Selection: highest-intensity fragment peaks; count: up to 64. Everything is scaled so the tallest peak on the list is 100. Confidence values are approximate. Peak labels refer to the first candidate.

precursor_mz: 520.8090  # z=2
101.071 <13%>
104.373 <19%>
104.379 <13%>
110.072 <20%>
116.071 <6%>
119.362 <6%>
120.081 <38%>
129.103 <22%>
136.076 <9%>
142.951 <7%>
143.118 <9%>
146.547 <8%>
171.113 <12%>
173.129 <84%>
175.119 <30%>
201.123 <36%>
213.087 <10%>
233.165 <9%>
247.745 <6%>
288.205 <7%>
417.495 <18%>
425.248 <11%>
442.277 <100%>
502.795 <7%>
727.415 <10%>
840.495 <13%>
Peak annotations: y1 +R 175.119, y2 +I 288.205, y4 +PG 442.277, y7 +GLD 727.415, y8 +L 840.495, b2 +TV 201.123, y4-NH3 425.248, a2 173.129, LG-CO internal 143.118, LG internal 171.113, DP internal 213.087
Assignment: TVLGLDPGIR (almost certain, 99%)
Modifications: none; Chemical formula: C46H81N13O14; Calculated monoisotopic mass: 1039.6026 Da; Explained intensity: 62%; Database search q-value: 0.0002; Source protein: Protein tex (tex, A0ABR4RHD6); Location: 354-363; Precursor neutral mass: 1039.603 Da; Residues whose order the peaks leave open: T1-V2, G4-D6, P7-G8

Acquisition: Taxonomy: Bordetella bronchiseptica. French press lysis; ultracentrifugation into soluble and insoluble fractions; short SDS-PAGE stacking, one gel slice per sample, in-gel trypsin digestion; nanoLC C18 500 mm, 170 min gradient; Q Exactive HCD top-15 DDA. Sample conditions: material: cells; medium: Stainer-Scholte medium. Digest: trypsin. MS used: Q Exactive.